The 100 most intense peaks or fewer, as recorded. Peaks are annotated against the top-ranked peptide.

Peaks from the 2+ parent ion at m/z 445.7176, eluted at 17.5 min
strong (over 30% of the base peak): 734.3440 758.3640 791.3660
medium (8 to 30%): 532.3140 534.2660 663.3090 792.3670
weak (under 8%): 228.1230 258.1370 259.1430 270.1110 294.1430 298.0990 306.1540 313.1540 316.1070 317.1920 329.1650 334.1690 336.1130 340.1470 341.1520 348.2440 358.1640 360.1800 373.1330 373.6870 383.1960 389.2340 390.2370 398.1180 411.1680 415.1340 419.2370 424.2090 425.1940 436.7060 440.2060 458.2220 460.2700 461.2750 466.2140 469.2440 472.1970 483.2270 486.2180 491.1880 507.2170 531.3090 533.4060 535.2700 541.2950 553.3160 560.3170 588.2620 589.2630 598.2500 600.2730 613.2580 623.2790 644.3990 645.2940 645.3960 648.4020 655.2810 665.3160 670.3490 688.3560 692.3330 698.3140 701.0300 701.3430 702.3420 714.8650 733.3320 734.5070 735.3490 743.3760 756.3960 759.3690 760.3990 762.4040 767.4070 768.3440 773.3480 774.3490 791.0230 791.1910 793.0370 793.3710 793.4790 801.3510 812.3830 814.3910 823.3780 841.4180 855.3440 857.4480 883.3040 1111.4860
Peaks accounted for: y2 at 306.15, y3 at 419.24, y4 at 534.27, y5 at 663.31, y6 at 734.34, y7 at 791.37, b5 at 472.20, y5-H2O at 645.29, y7-H2O at 773.35, b7-H2O at 698.31, int(GAED) at 373.13, y4 iso1 at 535.27, y6 iso1 at 735.35, y7 iso1 at 792.37, y7 iso2 at 793.37
Candidates:
1. VGAEDIMR, probability 99%
Precursor mass error: -13.6 ppm; Backbone bonds with an ion: 6 of 7; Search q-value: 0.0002; Protein: Phosphatidylserine decarboxylase proenzyme 1, mitochondrial (PSD1, A0A9W4UL96); Residues: 260-267; Order not shown by the fragments: M7-R8

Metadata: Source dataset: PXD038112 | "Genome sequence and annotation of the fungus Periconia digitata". The sample was sourced from Periconia digitata. Proteolytic enzyme: trypsin. Measured on timsTOF Pro.